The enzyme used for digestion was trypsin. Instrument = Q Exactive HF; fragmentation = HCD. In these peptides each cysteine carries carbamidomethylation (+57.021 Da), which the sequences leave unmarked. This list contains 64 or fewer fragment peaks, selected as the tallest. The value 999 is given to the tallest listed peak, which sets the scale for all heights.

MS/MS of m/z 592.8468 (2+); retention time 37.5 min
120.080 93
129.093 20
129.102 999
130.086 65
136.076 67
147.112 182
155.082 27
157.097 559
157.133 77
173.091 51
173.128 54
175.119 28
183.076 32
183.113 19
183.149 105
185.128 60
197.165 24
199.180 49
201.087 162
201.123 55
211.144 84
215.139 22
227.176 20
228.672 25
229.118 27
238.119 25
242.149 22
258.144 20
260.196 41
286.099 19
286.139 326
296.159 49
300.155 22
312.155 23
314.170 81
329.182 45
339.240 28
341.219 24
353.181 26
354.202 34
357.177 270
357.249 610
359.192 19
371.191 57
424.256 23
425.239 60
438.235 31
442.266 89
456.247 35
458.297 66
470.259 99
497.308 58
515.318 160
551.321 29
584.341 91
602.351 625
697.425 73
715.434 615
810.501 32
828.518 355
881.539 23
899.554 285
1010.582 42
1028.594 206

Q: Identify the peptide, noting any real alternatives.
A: GVEALISGTPIK (confidence 99%)

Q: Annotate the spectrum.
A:
* 147.112 = y1
* 260.196 = y2
* 357.249 = y3
* 458.297 = y4
* 515.318 = y5
* 602.351 = y6
* 715.434 = y7
* 828.518 = y8
* 899.554 = y9
* 1028.594 = y10
* 157.097 = b2
* 286.139 = b3
* 357.177 = b4
* 470.259 = b5
* 130.086 = y1-NH3
* 339.240 = y3-H2O
* 497.308 = y5-H2O
* 697.425 = y7-H2O
* 810.501 = y8-H2O
* 881.539 = y9-H2O
* 1010.582 = y10-H2O
* 129.102 = a2
* 258.144 = a3
* 329.182 = a4
* 442.266 = a5
* 157.133 = internal AL-CO
* 173.091 = internal EA-CO
* 173.128 = internal IS-CO
* 183.076 = internal EA-H2O
* 183.113 = internal IS-H2O
* 183.149 = internal PI-CO
* 185.128 = internal AL
* 199.180 = internal LI-CO
* 201.087 = internal EA
* 201.123 = internal IS
* 211.144 = internal PI
* 227.176 = internal LI
* 229.118 = internal VE
* 296.159 = internal EAL-H2O
* 300.155 = internal VEA
* 314.170 = internal EAL
* 359.192 = internal ISGT

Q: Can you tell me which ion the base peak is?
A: Peak m/z 129.102 -> a2: the first 2 residues (GV), charge 1+, minus CO.

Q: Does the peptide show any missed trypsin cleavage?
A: Zero missed sites.